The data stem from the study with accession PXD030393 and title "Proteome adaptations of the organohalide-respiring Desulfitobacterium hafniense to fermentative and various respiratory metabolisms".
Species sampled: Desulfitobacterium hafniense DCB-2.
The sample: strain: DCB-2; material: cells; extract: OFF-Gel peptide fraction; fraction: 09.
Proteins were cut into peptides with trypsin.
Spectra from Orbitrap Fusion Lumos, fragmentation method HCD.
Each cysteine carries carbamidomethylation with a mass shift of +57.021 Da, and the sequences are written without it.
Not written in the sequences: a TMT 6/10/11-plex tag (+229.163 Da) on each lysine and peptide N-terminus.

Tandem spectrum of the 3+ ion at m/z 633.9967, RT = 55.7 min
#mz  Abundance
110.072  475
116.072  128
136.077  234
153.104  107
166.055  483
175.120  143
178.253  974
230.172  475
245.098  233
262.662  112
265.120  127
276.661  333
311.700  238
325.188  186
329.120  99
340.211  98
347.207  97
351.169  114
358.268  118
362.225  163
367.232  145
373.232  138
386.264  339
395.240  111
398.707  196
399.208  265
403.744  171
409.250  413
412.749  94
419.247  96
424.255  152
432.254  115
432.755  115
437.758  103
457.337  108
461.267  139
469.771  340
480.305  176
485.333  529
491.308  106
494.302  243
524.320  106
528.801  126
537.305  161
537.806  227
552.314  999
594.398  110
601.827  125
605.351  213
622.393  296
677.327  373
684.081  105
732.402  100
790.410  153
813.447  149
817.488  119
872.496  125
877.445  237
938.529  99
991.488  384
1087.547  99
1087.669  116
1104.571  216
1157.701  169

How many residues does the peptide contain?
Peptide length = 15 residues.

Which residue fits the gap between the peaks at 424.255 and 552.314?
The peaks are 128.059 apart, matching glutamine (Q) with residue mass 128.059.

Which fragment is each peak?
m/z 110.072: imm H
m/z 175.120: y(1)
m/z 230.172: intact tag
m/z 276.661: b(3) 2+
m/z 325.188: b(4) 2+
m/z 347.207: y(3)
m/z 367.232: b(1)
m/z 398.707: b(5) 2+
m/z 424.255: b(2)
m/z 524.320: a(3)
m/z 552.314: b(3)
m/z 677.327: y(6)
m/z 732.402: b(5)-CH4SO
m/z 790.410: y(7)
m/z 877.445: y(8)
m/z 991.488: y(9)
m/z 1087.547: y(10)-NH3
m/z 1104.571: y(10)

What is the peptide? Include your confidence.
#1 HGQPM(+15.99)INSISNETAR [very high, 99%]

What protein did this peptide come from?
Dihydropteroate synthase DHPS (Dhaf_2568, B8FV86), residues 91 to 105.

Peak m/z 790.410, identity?
m/z 790.410 corresponds to y(7), i.e. the last 7 residues (ISNETAR), charge 1+.

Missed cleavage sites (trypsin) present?
Missed sites: 0.